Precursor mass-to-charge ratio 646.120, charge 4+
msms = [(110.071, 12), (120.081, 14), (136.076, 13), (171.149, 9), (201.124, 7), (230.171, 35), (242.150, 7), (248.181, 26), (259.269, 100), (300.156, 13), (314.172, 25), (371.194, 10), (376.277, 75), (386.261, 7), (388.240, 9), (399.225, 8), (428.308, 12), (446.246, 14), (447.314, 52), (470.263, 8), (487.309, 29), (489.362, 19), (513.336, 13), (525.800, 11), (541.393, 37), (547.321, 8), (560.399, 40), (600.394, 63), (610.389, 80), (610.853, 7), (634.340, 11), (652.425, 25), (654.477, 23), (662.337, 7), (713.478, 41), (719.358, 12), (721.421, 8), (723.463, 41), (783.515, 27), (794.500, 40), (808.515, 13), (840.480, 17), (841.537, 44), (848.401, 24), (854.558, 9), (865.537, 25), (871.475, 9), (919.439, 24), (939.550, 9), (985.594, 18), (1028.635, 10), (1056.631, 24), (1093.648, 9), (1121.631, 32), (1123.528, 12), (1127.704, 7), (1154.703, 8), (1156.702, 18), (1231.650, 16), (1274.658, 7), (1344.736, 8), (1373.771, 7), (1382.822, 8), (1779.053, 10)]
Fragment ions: 610.389 is y3; 376.277 is y1; 600.394 is b4; 841.537 is b7; 713.478 is b5; 230.171 is whole tag; 487.309 is b3; 840.480 is y5; 513.336 is y2; 110.071 is imm(H); 939.550 is y6; 388.240 is b2; 721.421 is y4-H2O; 242.150 is internal-LAG
Putative IDs:
* [+229.1629]-SAVLLAGLQAEGTTTVTEPHK[+229.1629]	99%
PTMs: a TMT 6/10/11-plex tag on the N-terminus and a TMT 6/10/11-plex tag on K21; Chemical formula: C108[13C]8H195N27[15N]2O36; Calculated monoisotopic mass: 2580.4529 Da; Backbone bonds with an ion: 10 of 20; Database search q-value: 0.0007; Taxon: Bacillus subtilis; Observed mass: 2580.451 Da

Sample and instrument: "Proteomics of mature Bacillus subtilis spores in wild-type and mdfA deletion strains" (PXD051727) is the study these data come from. The sample was sourced from Bacillus subtilis PY79. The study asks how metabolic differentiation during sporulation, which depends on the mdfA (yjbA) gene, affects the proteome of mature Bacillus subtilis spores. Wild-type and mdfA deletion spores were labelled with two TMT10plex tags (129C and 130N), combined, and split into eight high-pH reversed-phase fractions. Conditions of this sample: strain: PY79; material: mature spores; extract: high pH reversed-phase peptide fraction; fraction: 5. The sample was digested using trypsin. The experiment used Orbitrap Fusion as its mass spectrometer.